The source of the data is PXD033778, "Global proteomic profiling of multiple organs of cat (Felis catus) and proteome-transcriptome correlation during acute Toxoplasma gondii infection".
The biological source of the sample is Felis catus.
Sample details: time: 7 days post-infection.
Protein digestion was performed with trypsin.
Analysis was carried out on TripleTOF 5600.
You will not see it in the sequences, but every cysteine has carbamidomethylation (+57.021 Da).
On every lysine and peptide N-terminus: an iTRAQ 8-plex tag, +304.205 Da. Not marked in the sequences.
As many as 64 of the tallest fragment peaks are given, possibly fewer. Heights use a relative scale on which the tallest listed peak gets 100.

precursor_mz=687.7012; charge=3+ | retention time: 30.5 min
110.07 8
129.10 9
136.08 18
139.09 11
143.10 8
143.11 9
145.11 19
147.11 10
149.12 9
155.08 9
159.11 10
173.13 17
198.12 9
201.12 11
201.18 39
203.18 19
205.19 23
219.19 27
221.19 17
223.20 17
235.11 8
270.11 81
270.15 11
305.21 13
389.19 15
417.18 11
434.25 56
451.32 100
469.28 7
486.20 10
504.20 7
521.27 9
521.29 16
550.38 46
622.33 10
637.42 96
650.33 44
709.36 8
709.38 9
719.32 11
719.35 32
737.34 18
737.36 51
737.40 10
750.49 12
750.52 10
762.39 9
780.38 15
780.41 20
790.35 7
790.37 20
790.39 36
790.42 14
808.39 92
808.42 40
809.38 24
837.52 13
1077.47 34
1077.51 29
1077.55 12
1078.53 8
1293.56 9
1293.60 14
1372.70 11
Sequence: ESESAPGDFSLSVK
Estimated probability: 99%
Formula: C76[13C]14H145N21[15N]2O31; Precursor error: -3.4 ppm; Matched intensity: 54%; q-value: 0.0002; Neutral mass: 2060.082 Da; Order not shown by the fragments: P6-D8
Interpreted peaks:
110.07 8 ?
129.10 9 ?
136.08 18 ?
139.09 11 ?
143.10 8 ?
143.11 9 ?
145.11 19 ?
147.11 10 ?
149.12 9 ?
155.08 9 int PG
159.11 10 ?
173.13 17 ?
198.12 9 ?
201.12 11 ?
201.18 39 ?
203.18 19 ?
205.19 23 ?
219.19 27 ?
221.19 17 ?
223.20 17 ?
235.11 8 int FS
270.11 81 int PGD
270.15 11 ?
305.21 13 whole tag
389.19 15 ?
417.18 11 ?
434.25 56 b1
451.32 100 y1
469.28 7 ?
486.20 10 ?
504.20 7 ?
521.27 9 ?
521.29 16 b2
550.38 46 y2
622.33 10 a3
637.42 96 y3
650.33 44 b3
709.36 8 ?
709.38 9 ?
719.32 11 ?
719.35 32 b4-H2O
737.34 18 ?
737.36 51 b4
737.40 10 ?
750.49 12 y4
750.52 10 ?
762.39 9 y12-NH3(2+)
780.38 15 ?
780.41 20 ?
790.35 7 ?
790.37 20 ?
790.39 36 b5-H2O
790.42 14 ?
808.39 92 b5
808.42 40 ?
809.38 24 ?
837.52 13 y5
1077.47 34 ?
1077.51 29 b8
1077.55 12 ?
1078.53 8 ?
1293.56 9 ?
1293.60 14 b10-H2O
1372.70 11 ?